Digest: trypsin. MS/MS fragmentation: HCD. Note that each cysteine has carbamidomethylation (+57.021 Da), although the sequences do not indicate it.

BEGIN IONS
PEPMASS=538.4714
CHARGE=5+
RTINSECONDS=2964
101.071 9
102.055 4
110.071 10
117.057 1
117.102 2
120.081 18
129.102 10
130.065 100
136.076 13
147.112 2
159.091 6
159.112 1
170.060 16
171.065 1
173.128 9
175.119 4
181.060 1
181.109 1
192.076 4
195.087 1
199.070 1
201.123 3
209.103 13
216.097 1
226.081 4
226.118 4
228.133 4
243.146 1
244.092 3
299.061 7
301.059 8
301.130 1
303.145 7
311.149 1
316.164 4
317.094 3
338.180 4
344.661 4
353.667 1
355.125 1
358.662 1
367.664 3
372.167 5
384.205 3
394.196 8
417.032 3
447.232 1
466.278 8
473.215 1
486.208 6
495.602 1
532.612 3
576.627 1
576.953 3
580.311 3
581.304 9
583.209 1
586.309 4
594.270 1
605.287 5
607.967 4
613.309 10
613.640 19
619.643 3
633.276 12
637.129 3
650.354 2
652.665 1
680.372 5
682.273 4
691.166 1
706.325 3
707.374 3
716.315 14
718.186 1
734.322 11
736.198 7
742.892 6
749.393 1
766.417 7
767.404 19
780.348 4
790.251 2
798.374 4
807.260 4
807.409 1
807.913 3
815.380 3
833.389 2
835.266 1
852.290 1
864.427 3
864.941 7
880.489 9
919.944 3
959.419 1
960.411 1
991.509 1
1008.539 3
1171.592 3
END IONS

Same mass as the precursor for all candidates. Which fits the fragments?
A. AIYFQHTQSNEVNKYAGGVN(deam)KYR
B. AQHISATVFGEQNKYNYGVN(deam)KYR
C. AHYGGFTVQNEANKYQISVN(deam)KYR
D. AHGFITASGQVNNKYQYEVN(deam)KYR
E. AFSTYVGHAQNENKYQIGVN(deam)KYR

AHYGGFTVQNEANKYQISVN(deam)KYR, choice C. b and y ions with a match: 5 for A, 5 for B, 25 for C, 6 for D and 6 for E.

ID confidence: near certain
Labelled peaks:
Q immonium 101.07
E immonium 102.06
H immonium 110.07
F immonium 120.08
Y immonium 136.08
y1 175.12
a2 181.11
b2 209.10
y2 338.18
b7-H2O(2+) 358.66
b7(2+) 367.66
b3 372.17
y6(2+) 384.21
y3 466.28
b5 486.21
y12(3+) 495.60
y14(3+) 576.63
y4 581.30
y9(2+) 586.31
b6 633.28
y10(2+) 650.35
y5 680.37
a7 706.33
y11(2+) 707.37
b7-H2O 716.32
b7 734.32
y12(2+) 742.89
y6-H2O 749.39
y6 767.40
y13(2+) 807.41
b8-H2O 815.38
b8 833.39
y14(2+) 864.43
y7 880.49
y15-NH3(2+) 919.94
y8-NH3 991.51
y8 1008.54
y9 1171.59